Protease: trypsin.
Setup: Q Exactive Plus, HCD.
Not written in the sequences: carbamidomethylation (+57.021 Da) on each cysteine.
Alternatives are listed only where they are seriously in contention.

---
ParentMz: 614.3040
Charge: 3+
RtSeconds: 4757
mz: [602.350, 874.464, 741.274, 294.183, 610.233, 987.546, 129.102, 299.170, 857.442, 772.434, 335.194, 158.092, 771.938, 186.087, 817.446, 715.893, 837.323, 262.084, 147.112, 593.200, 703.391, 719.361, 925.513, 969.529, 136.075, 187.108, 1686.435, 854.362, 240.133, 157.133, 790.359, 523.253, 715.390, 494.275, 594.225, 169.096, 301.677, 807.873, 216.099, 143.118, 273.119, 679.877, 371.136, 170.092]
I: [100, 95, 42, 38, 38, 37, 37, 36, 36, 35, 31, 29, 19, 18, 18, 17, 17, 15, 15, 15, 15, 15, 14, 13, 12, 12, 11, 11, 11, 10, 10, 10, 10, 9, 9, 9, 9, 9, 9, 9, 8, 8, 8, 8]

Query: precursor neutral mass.
1839.890 Da, calculated as (m/z − 1.00728) × 3.

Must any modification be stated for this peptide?
Yes. The peptide carries the following: oxidation on M2.

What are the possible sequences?
1) NM[+15.9949]SNFMIIGNTPAVSTK 99%

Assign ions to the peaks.
| m/z | ion |
|---|---|
| 129.102 | y1-H2O+ |
| 147.112 | y1+ |
| 169.096 | internal PA |
| 187.108 | internal VS |
| 216.099 | internal NT |
| 262.084 | b2+ |
| 273.119 | internal GNT |
| 301.677 | y6++ |
| 335.194 | y3+ |
| 494.275 | y10++ |
| 593.200 | b5-NH3+ |
| 602.350 | y6+ |
| 610.233 | b5+ |
| 703.391 | y7+ |
| 741.274 | b6+ |
| 790.359 | b7-CH4SO+ |
| 817.446 | y8+ |
| 837.323 | b7-NH3+ |
| 854.362 | b7+ |
| 857.442 | y9-NH3+ |
| 874.464 | y9+ |
| 969.529 | y10-H2O+ |
| 987.546 | y10+ |